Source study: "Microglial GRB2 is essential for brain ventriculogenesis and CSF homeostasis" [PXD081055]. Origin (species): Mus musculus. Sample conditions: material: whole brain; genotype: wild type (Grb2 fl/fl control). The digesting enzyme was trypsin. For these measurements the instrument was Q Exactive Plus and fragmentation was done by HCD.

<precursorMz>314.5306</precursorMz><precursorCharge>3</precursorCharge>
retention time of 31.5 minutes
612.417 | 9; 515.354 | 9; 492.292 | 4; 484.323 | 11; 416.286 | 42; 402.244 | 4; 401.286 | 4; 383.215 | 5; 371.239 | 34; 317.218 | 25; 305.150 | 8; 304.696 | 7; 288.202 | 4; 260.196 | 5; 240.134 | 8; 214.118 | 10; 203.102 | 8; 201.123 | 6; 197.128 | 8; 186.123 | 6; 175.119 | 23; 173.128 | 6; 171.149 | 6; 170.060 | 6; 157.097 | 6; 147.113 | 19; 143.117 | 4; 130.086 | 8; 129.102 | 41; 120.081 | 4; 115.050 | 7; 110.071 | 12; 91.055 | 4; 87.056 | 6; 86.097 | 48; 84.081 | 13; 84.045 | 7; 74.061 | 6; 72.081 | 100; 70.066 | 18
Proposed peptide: VTEKIPVR
Match probability: 98%
Lower-ranked matches: none
Mods: none; Elemental formula: C42H76N12O12; Precursor error: -0.6 ppm; Share of listed intensity explained: 53%; Bond coverage: 5 of 7; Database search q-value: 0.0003; Protein match: Heterogeneous nuclear ribonucleoprotein U (Hnrnpu, Q8VEK3); Position in protein: 316-323; Organism: Mus musculus; Precursor neutral mass: 940.570 Da
Peak identities: 70.066 -> immonium P, 72.081 -> immonium V, 74.061 -> immonium T, 84.045 -> immonium E-H2O, 84.081 -> immonium K-NH3, 86.097 -> immonium L/I, 173.128 -> a_2, 175.119 -> y_1, 186.123 -> y_3^2+, 197.128 -> int. PV, 201.123 -> b_2, 371.239 -> y_3, 484.323 -> y_4, 612.417 -> y_5